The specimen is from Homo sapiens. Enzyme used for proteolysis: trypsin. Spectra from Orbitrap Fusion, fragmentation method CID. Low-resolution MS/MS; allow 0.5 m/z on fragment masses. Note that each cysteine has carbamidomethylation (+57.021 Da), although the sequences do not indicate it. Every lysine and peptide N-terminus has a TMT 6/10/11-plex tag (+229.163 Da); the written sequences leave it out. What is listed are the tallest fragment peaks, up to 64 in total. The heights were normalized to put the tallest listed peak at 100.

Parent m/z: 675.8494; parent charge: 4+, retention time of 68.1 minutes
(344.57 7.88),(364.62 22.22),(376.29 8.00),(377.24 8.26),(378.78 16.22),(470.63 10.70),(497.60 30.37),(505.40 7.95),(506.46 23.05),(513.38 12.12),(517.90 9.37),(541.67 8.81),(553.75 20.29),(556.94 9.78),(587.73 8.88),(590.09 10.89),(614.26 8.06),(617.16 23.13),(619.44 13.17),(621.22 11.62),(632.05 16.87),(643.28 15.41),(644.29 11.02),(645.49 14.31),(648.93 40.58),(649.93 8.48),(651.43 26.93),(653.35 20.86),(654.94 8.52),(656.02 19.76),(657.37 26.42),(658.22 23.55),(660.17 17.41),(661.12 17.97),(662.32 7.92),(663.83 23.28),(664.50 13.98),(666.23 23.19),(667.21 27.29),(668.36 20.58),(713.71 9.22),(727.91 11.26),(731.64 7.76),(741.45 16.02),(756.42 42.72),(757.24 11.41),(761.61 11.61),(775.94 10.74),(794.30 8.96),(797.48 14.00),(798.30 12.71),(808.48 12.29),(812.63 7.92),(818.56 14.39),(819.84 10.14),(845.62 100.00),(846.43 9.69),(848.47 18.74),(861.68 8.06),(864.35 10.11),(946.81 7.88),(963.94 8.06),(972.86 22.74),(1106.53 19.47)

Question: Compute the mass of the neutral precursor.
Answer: Subtract 1.00728 from the m/z and multiply the result by 4: 2699.368 Da.

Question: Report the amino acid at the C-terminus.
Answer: Lysine [K].

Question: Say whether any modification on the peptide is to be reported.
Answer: No modifications to list.

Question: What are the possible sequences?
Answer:
1. GQGFHPSAPATSGGLSASSSSSHK 99%

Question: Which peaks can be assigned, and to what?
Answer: 344.57 [y4++]; 376.29 [y1]; 506.46 [b8++]; 513.38 [y2]; 619.44 [b4]; 648.93 [y19+++]; 741.45 [b14++]; 756.42 [b5]; 757.24 [b5 M+1]; 761.61 [y14++]; 845.62 [y16++]; 963.94 [b19++ or y19-H2O++]; 1106.53 [y9]

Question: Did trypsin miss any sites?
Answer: Zero.